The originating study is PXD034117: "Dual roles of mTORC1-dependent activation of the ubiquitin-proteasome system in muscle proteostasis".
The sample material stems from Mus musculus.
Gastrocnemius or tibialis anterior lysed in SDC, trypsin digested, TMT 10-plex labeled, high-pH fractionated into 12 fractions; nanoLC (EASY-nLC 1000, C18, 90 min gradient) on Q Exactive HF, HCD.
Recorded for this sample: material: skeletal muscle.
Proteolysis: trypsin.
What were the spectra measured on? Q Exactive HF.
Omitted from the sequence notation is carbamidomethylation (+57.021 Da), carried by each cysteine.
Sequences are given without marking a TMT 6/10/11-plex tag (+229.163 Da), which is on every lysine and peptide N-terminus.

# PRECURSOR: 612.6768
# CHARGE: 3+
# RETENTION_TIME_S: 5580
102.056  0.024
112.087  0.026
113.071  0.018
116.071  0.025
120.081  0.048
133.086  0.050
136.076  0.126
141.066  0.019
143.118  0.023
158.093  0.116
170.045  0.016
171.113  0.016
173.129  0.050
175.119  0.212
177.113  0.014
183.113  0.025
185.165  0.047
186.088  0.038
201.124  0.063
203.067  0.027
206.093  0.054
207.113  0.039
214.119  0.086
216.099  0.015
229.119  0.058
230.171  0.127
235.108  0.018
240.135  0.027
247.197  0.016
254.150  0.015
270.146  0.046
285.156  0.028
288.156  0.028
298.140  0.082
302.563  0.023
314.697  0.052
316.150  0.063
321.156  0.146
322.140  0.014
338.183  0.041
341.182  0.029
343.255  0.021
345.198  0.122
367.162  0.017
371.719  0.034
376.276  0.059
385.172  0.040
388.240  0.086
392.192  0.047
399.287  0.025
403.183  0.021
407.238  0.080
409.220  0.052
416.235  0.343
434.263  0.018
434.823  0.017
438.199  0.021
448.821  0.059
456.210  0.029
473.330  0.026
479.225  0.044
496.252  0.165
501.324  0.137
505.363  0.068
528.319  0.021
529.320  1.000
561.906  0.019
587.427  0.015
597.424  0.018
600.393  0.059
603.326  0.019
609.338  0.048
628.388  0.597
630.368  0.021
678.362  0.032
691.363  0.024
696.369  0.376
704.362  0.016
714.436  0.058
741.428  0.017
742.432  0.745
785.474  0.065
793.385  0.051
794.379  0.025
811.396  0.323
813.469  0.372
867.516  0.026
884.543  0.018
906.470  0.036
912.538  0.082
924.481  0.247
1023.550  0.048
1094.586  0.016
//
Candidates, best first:
  DALVNAVIDSLSAYR: 99%
PTMs: only the fixed ones
Mass error: +5.1 ppm
Protein match: Protein transport protein Sec24A (Sec24a, Q3U2P1)
Protein positions: 862-876
Precursor neutral mass: 1835.009 Da
Stretches of unproven order: none
Matched peaks: 112.087 is R-NH3 immonium, 136.076 is Y immonium, 143.118 is int. AV-CO, 158.093 is y1-NH3, 171.113 is int. AV, 173.129 is int. SL-CO, 175.119 is y1, 183.113 is int. SL-H2O, 186.088 is int. NA, 201.124 is int. SL, 203.067 is int. DS, 207.113 is int. AY-CO, 214.119 is int. VN, 229.119 is int. ID, 230.171 is intact tag, 235.108 is int. AY, 270.146 is int. SLS-H2O, 285.156 is int. VNA, 288.156 is int. SLS, 298.140 is int. IDS-H2O, 316.150 is int. IDS, 321.156 is y2-NH3, 322.140 is int. SAY, 338.183 is y2, 345.198 is b1, 388.240 is a2, 392.192 is y3-NH3, 403.183 is int. DSLS, 409.220 is y3, 416.235 is b2, 479.225 is y4-NH3, 496.252 is y4, 501.324 is a3, 529.320 is b3, 600.393 is a4, 609.338 is y5, 628.388 is b4, 678.362 is y6-H2O, 696.369 is y6, 714.436 is a5, 742.432 is b5, 785.474 is a6, 793.385 is y7-H2O, 811.396 is y7, 813.469 is b6, 884.543 is a7, 906.470 is y8-H2O, 912.538 is b7, 924.481 is y8, 1023.550 is y9, 1094.586 is y10